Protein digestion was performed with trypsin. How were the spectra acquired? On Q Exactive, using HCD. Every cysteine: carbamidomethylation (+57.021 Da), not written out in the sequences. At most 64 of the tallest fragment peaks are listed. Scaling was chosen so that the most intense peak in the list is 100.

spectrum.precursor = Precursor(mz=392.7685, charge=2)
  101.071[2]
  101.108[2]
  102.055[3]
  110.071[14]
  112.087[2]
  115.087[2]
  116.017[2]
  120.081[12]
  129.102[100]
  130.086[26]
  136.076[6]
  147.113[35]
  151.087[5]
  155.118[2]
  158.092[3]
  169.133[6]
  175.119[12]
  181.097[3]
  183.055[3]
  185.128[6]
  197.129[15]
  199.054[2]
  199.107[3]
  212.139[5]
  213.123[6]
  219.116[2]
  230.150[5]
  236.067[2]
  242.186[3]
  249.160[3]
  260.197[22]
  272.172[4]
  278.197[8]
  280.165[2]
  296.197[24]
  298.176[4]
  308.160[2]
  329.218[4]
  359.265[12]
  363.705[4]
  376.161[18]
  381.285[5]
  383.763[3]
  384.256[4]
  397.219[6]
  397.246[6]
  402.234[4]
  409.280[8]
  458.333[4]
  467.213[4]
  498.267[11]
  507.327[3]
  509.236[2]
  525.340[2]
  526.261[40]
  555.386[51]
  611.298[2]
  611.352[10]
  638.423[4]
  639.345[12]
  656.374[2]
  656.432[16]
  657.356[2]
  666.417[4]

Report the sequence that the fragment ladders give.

With a charge of 2+, the precursor at m/z 392.7685 amounts to 783.522 Da as a neutral molecule.

Reading from the C-terminal end, the y series starts at water plus a proton (19.018):
y1 147.113: +128.095 = K
y2 260.197: +113.084 = L/I
y3 359.265: +99.068 = V
y4 458.333: +99.068 = V
y5 555.386: +97.053 = P
y6 656.432: +101.046 = T
Step from the final y ion to the whole peptide (MH+): 128.10 = K

b ladder, starting at 1.007 for a proton, read from the N-terminus:
b2 230.150: +229.143 = a gap (could be K + T, in either order)
b? 525.340: +295.190 = an unassigned stretch
b? 638.423: +113.083 = L/I
The whole peptide (MH+ - H2O) lies 128.10 above the last b ion, matching K

Peptide match KTPVVLK; calc. mass 783.522 Da. Caveat: nothing in these steps tells L from I.

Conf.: almost certain
Identified fragments: 129.102 (y1-H2O+), 555.386 (y5+), 147.113 (y1+), 130.086 (y1-NH3+), 296.197 (internal PVV), 260.197 (y2+), 656.432 (y6+), 359.265 (y3+), 409.280 (internal PVVL), 278.197 (y5++), 397.246 (internal TPVV), 213.123 (b2-NH3+), 230.150 (b2+), 212.139 (b2-H2O+), 298.176 (internal TPV), 384.256 (precursor-NH3++), 458.333 (y4+), 638.423 (b6+), 242.186 (y2-H2O+), 383.763 (precursor-H2O++), 507.327 (b5-H2O+), 525.340 (b5+), 101.108 (a1+), 280.165 (internal TPV-H2O)